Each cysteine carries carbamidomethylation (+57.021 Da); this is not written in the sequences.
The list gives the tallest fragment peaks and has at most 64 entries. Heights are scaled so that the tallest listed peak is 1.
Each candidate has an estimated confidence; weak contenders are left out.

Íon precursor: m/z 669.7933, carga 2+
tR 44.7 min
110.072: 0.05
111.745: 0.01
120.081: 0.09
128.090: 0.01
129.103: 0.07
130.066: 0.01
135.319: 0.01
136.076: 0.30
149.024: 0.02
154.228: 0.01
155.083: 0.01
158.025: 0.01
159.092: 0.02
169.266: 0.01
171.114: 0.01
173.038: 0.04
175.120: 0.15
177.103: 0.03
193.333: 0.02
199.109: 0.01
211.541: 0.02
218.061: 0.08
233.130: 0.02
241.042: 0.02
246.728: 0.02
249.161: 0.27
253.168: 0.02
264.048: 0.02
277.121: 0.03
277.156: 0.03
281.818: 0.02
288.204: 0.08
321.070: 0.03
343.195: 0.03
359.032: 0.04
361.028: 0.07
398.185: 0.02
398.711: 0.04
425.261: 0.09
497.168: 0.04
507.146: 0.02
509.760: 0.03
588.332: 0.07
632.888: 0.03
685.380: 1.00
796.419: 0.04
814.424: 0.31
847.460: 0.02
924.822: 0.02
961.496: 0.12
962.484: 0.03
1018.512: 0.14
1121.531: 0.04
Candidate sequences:
1) CCGFEPYHIR (99%)
Mods: only the fixed ones | Measured neutral mass: 1337.572 Da
Assigned peaks: 110.072 imm(H); 120.081 imm(F); 136.076 imm(Y); 175.120 y1; 218.061 int. CG; 277.121 int. FE; 288.204 y2; 321.070 b2; 343.195 y5 2+; 398.185 int. PYH; 398.711 y6-H2O 2+; 425.261 y3; 507.146 b4-H2O; 509.760 y8 2+; 588.332 y4; 685.380 y5; 796.419 y6-H2O; 814.424 y6; 961.496 y7; 1018.512 y8

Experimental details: Organism(s): Homo sapiens. For these spectra the fragmentation method was HCD.